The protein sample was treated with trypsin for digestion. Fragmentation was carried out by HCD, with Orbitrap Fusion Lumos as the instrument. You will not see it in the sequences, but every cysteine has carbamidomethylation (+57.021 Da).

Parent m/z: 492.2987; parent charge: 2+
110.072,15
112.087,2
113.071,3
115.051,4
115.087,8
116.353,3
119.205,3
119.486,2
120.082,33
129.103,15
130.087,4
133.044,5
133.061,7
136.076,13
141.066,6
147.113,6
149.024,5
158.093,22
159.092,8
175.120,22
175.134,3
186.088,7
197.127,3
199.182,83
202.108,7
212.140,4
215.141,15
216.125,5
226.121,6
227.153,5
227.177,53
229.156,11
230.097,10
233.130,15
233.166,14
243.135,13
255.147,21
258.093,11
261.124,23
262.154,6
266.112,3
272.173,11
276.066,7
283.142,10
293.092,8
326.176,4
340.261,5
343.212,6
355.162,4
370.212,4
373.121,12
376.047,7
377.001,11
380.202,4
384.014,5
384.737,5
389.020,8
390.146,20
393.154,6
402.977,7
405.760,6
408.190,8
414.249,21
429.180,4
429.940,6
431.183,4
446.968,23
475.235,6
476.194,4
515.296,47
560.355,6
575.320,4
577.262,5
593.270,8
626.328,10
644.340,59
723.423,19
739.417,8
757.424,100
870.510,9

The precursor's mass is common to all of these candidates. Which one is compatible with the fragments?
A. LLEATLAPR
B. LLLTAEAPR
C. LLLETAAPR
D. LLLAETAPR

C - LLLETAAPR. Matches (b and y ions) = 6 for A, 8 for B, 10 for C and 8 for D.

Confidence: 99%
Annotated peaks: 112.087 -> imm. R-NH3 | 158.093 -> y1-NH3 | 175.120 -> y1 | 199.182 -> a2 | 215.141 -> internal LE-CO | 227.177 -> b2 | 243.135 -> internal LE | 255.147 -> y2-NH3 | 272.173 -> y2 | 340.261 -> b3 | 343.212 -> y3 | 370.212 -> y7-H2O++ | 414.249 -> y4 | 515.296 -> y5 | 626.328 -> y6-H2O | 644.340 -> y6 | 739.417 -> y7-H2O | 757.424 -> y7 | 870.510 -> y8